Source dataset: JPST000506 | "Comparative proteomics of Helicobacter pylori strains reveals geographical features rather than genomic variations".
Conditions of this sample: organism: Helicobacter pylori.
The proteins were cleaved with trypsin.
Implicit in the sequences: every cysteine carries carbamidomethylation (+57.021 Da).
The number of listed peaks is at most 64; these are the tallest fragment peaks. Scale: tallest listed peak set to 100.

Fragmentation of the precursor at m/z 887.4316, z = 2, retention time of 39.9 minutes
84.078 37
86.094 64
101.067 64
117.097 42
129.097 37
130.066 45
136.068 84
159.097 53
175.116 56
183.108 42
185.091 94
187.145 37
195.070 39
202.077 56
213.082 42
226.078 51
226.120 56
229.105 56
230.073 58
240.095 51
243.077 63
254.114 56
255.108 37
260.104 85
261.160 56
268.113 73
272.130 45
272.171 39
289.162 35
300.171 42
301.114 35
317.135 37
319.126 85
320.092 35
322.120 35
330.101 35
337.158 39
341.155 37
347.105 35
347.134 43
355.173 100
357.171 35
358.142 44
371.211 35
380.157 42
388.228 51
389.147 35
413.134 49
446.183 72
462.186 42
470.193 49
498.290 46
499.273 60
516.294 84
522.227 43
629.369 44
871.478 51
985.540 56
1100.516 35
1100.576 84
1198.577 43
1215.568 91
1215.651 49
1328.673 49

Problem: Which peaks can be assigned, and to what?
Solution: L/I immonium (86.09), y1 (175.12), b2 (260.10), y2-NH3 (272.13), y2 (289.16), y3-NH3 (371.21), y3 (388.23), b3 (446.18), y4-NH3 (499.27), y4 (516.29), y5 (629.37), y7 (871.48), y8 (985.54), y9 (1100.52), y10-NH3 (1198.58), y10 (1215.57), y11 (1328.67)

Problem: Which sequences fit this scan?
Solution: VCWLDDNNQIQVNR
Probability: 0.99

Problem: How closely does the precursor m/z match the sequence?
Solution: Error in ppm: +12.5 (calculated m/z 887.4205).

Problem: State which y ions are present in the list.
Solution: y1, y2, y3, y4, y5, y7, y8, y9, y10 and y11.

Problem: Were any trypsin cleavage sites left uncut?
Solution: Zero.

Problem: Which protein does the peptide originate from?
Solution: NADP-specific glutamate dehydrogenase (gdhA, P55990, Helicobacter pylori), residues 61 to 74.